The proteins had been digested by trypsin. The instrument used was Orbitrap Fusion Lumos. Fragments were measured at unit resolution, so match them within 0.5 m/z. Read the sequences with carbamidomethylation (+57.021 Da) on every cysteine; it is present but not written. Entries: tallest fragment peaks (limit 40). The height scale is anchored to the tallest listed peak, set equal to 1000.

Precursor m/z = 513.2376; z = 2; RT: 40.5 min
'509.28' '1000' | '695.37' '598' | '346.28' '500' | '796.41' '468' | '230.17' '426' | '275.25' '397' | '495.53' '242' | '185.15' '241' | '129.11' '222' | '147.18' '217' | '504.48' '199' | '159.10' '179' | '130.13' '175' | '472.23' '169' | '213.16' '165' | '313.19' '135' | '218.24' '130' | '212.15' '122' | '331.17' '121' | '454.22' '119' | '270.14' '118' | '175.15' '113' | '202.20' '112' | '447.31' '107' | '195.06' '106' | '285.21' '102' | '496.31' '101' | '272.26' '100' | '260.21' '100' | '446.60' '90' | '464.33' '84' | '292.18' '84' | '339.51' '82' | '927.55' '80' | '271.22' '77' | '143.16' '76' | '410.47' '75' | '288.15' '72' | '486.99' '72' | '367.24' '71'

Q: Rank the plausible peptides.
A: DNTWYAGAK (confidence 0.99)

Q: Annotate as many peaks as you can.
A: [(147.18, "y1"), (159.10, "Imm-W"), (202.20, "a2"), (212.15, "b2-H2O"), (213.16, "b2-NH3"), (218.24, "y2"), (230.17, "b2"), (275.25, "y3"), (313.19, "b3-H2O"), (331.17, "b3"), (346.28, "y4"), (504.48, "parent-H2O++"), (509.28, "y5"), (695.37, "y6"), (796.41, "y7")]

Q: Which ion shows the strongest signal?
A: Peak at m/z 509.28, assigned y5: the last 5 residues (YAGAK), charge 1+.